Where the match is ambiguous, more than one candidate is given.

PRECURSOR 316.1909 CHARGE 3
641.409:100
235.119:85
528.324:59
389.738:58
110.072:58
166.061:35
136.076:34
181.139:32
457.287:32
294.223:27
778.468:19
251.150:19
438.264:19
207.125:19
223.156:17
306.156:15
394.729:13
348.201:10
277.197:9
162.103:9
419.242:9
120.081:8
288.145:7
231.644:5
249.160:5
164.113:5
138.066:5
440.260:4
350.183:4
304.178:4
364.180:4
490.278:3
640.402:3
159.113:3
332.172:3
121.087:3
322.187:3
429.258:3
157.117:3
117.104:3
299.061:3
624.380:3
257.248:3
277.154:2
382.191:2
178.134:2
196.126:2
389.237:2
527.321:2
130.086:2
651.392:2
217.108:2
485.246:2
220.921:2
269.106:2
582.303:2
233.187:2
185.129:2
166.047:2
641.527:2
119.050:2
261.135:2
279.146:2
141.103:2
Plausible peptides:
* APHLAYLR(+6.02) | 99%
Calculated mass: 945.5492 Da
Mass error: +1.8 ppm
Explained intensity: 82%
Bonds covered: 7 of 7
Measured neutral mass: 945.551 Da
Order not fixed by the main ion series: none
Peak labels:
mz,ion
181.139,y(1)
294.223,y(2)
457.287,y(3)
528.324,y(4)
641.409,y(5)
778.468,y(6)
389.738,y(6)++
438.264,y(7)++
306.156,b(3)
419.242,b(4)
490.278,b(5)
164.113,y(1)-NH3
277.197,y(2)-NH3
440.260,y(3)-NH3
624.380,y(5)-NH3
288.145,b(3)-H2O
141.103,a(2)
185.129,int(LA)
207.125,int(PH-CO)
223.156,int(HL-CO)
235.119,int(PH)
249.160,int(YL-CO)
251.150,int(HL)
277.154,int(YL)
322.187,int(HLA)
348.201,int(PHL)
582.303,int(PHLAY)
110.072,immonium H
136.076,immonium Y

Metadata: The sample material stems from Homo sapiens. For digestion, trypsin was used. Spectra were acquired by HCD fragmentation; the instrument was Q Exactive.